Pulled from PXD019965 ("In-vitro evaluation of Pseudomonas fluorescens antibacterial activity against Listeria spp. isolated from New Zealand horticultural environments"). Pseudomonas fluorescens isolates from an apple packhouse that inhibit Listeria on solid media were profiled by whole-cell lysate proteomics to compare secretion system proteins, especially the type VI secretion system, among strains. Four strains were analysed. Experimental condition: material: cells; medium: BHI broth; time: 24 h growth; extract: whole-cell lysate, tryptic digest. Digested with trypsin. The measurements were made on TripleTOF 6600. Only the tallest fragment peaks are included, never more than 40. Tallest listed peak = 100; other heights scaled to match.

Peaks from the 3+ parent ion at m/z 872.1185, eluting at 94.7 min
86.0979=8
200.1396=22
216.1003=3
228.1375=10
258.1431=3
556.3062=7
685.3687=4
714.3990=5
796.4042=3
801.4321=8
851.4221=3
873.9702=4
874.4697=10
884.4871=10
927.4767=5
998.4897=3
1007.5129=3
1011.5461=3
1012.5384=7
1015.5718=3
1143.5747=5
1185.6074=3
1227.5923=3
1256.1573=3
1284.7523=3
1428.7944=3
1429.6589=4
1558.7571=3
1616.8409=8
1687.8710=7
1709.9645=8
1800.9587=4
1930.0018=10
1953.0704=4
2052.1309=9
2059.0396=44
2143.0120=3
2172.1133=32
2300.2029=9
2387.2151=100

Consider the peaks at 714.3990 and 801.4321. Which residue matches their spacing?
The peaks are 87.0331 apart, matching serine (S) with residue mass 87.0320.

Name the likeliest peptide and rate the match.
NLSQIEELAGC(cam)DRLTISPDLLEK (secure, 99%)

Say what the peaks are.
714.40 = y_6 | 801.43 = y_7 +S | 1015.57 = y_9 +TI | 1284.75 = y_11 +RL | 1616.84 = y_14 +GC(cam)D | 1687.87 = y_15 +A | 1800.96 = y_16 +L | 1930.00 = y_17 +E | 2059.04 = y_18 +E | 2172.11 = y_19 +I | 2300.20 = y_20 +Q | 2387.22 = y_21 +S | 796.40 = y_21 3+ | 228.14 = b_2 +NL | 556.31 = b_5 +SQI | 927.48 = b_8 +EEL | 258.14 = y_2-H2O | 1185.61 = y_21-NH3 2+ | 200.14 = a_2 | 216.10 = int. SQ | 86.10 = imm. L/I